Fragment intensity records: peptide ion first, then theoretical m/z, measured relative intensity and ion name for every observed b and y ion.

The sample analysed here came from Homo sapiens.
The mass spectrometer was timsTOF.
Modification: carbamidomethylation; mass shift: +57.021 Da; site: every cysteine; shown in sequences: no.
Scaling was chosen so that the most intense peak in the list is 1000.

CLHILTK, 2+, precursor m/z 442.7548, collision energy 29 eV
[
411.181:1000 <b3>
611.388:851 <y5>
474.329:641 <y4>
524.265:455 <b4>
361.245:293 <y3>
637.349:256 <b5>
724.472:231 <y6>
]

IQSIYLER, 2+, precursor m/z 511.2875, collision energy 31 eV
[
780.425:1000 <y6>
908.484:490 <y7>
847.456:264 <b7>
329.182:229 <b3>
580.309:214 <y4>
693.393:196 <y5>
304.162:166 <y2>
417.246:151 <y3>
718.413:48 <b6>
]

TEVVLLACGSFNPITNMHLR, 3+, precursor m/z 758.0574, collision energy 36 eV
[
809.385:1000 <y14 2+>
865.927:758 <y15 2+>
922.469:712 <y16 2+>
542.318:689 <b5>
548.290:614 <y9 2+>
288.203:606 <y2>
981.530:568 <y8>
429.234:515 <b4>
884.477:515 <y7>
1329.673:508 <y11>
330.166:492 <b3>
726.440:485 <b7>
773.866:470 <y13 2+>
655.403:432 <b6>
972.003:432 <y17 2+>
1095.573:432 <y9>
231.098:394 <b2>
693.851:394 <y12 2+>
1242.641:348 <y10>
670.345:311 <y5>
556.302:250 <y4>
771.393:68 <y6>
]

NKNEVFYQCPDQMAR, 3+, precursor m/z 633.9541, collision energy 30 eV
[
503.216:1000 <y8 2+>
762.333:552 <b12 2+>
829.359:517 <y13 2+>
585.299:490 <b5>
732.367:427 <b6>
505.255:421 <y4>
877.365:414 <y7>
658.282:400 <y10 2+>
895.431:352 <b7>
717.335:221 <y6>
1023.489:83 <b8>
]

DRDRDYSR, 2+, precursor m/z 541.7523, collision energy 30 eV
[
543.263:1000 <b4>
387.162:811 <b3>
811.369:569 <y6>
821.354:526 <b6>
658.290:431 <b5>
425.214:396 <y3>
540.241:233 <y4>
]

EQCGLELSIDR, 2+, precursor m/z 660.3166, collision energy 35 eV
[
732.389:1000 <y6>
258.108:896 <b2>
490.262:844 <y4>
1062.525:833 <y9>
418.139:823 <b3>
603.346:812 <y5>
902.494:771 <y8>
475.161:646 <b4>
403.230:302 <y3>
588.245:250 <b5>
845.473:208 <y7>
]

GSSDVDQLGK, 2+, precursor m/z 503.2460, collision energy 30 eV
[
445.277:1000 <y4>
347.120:984 <b4>
560.304:877 <y5>
861.431:815 <y8>
774.399:785 <y7>
446.188:662 <b5>
659.372:354 <y6>
317.218:323 <y3>
]

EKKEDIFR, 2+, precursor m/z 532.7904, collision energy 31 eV
[
550.298:1000 <y4>
679.341:477 <y5>
807.436:448 <y6>
322.187:332 <y2>
743.393:327 <b6>
435.271:313 <y3>
890.462:215 <b7>
515.282:47 <b4>
]

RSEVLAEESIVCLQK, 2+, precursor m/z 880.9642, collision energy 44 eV
[
585.336:1000 <b5>
647.354:933 <y5>
656.373:778 <b6>
548.286:755 <y4>
373.183:700 <b3>
847.471:689 <y7>
976.513:633 <y8>
914.458:556 <b8>
1001.490:556 <b9>
785.415:544 <b7>
388.255:500 <y3>
1213.642:478 <b11>
1114.574:378 <b10>
1373.673:222 <b12>
1486.757:111 <b13>
]